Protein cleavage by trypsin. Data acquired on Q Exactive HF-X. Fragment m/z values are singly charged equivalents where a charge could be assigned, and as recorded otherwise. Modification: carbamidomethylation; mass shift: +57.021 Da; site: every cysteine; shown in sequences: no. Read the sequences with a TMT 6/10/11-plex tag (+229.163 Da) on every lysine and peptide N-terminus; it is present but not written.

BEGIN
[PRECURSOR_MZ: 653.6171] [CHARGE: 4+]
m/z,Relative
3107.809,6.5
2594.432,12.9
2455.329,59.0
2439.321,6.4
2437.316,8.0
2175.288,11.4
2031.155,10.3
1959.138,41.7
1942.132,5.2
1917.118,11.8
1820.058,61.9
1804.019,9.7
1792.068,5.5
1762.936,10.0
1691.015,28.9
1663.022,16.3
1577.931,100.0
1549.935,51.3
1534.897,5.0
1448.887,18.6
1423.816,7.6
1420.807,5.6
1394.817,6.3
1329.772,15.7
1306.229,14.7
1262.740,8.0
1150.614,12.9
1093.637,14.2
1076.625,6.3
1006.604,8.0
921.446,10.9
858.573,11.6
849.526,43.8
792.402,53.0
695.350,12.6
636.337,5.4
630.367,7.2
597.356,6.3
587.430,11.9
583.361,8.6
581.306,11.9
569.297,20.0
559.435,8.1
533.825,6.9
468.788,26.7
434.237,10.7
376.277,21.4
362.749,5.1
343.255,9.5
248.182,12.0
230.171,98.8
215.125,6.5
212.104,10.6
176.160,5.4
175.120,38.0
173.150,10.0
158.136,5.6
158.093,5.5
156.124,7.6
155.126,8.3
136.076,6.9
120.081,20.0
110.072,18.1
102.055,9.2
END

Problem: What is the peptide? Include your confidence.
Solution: KFDAKGNEIEPNFSATR (almost certain, 99%)

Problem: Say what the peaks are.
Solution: [(175.12, "y1"), (434.24, "y4"), (581.31, "y5"), (695.35, "y6"), (792.40, "y7"), (921.45, "y8"), (1762.94, "y14"), (587.43, "b1"), (849.53, "b3"), (1448.89, "b7"), (1577.93, "b8"), (1691.02, "b9"), (1820.06, "b10"), (1917.12, "b11"), (2031.16, "b12"), (158.09, "y1-NH3"), (559.44, "a1"), (1549.94, "a8"), (1663.02, "a9"), (1792.07, "a10"), (1306.23, "p++"), (212.10, "int(PN)"), (102.06, "immonium E"), (120.08, "immonium F"), (230.17, "whole tag")]